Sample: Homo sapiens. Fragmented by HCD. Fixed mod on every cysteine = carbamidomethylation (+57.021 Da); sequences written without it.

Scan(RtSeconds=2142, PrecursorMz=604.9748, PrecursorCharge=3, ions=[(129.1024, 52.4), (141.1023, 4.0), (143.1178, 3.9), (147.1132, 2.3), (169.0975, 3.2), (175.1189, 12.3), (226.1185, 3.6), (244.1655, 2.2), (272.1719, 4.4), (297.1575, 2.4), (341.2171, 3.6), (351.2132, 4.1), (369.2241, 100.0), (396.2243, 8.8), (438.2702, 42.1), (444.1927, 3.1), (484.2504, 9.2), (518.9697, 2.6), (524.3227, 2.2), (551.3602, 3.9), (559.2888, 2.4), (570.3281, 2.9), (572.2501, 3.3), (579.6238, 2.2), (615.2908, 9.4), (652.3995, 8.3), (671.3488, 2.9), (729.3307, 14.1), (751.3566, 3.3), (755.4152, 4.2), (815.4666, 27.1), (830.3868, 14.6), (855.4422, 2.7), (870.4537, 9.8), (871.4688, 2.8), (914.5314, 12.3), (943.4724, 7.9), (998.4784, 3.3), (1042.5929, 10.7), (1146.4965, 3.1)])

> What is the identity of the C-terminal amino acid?
Residue: arginine (R).

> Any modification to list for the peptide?
Yes. To be listed: oxidation on M7.

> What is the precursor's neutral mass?
First m/z − 1.00728, then × 3: 1811.903 Da.

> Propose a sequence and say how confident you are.
#1 GLKPAGM(+15.99)AQLTNMDPPR (confident, 99%)

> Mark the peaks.
- y1, 175.1189
- y2, 272.1719
- y3, 369.2241
- y4, 484.2504
- y5, 615.2908
- y6, 729.3307
- y7, 830.3868
- y8, 943.4724
- b6, 524.3227
- b7, 671.3488
- b9, 870.4537
- y3-H2O, 351.2132
- b3-H2O^2, 141.1023
- a2, 143.1178
- internal-PA, 169.0975
- internal-PAG, 226.1185
- internal-PAGM(+15.99)A, 444.1927
- internal-PAGM(+15.99)AQ, 572.2501

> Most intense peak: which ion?
The signal at m/z 369.2241 corresponds to y3, namely the last 3 residues (PPR), charge 1+.

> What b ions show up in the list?
b6, b7 and b9.